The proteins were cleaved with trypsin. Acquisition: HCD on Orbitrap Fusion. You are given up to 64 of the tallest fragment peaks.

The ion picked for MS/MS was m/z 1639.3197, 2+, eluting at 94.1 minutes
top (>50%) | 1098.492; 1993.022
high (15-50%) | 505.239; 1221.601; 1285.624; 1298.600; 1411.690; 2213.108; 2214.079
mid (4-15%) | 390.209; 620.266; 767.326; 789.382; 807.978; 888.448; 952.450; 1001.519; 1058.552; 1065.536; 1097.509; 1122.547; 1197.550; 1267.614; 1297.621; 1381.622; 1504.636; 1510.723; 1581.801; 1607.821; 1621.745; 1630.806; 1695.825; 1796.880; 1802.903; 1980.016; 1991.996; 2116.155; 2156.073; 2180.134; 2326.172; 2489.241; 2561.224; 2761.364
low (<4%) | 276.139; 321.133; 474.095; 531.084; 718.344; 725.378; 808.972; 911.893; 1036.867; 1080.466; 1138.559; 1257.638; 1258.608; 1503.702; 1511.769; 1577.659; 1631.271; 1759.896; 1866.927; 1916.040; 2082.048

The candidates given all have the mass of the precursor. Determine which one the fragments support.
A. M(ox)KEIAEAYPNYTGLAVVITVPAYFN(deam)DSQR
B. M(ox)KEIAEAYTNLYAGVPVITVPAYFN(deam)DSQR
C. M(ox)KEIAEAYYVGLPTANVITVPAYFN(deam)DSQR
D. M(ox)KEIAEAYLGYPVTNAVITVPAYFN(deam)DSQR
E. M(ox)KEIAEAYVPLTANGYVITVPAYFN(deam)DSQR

Option D.

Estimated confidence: 0.99
Fragment ions:
  276.139 b2+
  390.209 y3+
  505.239 y4+
  620.266 y5+
  718.344 b6+
  767.326 y6+
  789.382 b7+
  888.448 b8-CH4SO+
  952.450 b8+
  1058.552 b10-CH4SO+
  1065.536 b9+
  1080.466 y9-H2O+
  1098.492 y9+
  1122.547 b10+
  1197.550 y10+
  1267.614 b11-H2O+
  1285.624 b11+
  1298.600 y11+
  1411.690 y12+
  1581.801 y14+
  1630.806 p-NH3++
  1695.825 y15+
  1796.880 y16+
  1866.927 b17+
  1980.016 b18+
  1993.022 y18+
  2156.073 y19+
  2180.134 b20+
  2213.108 y20+
  2326.172 y21+
  2489.241 y22+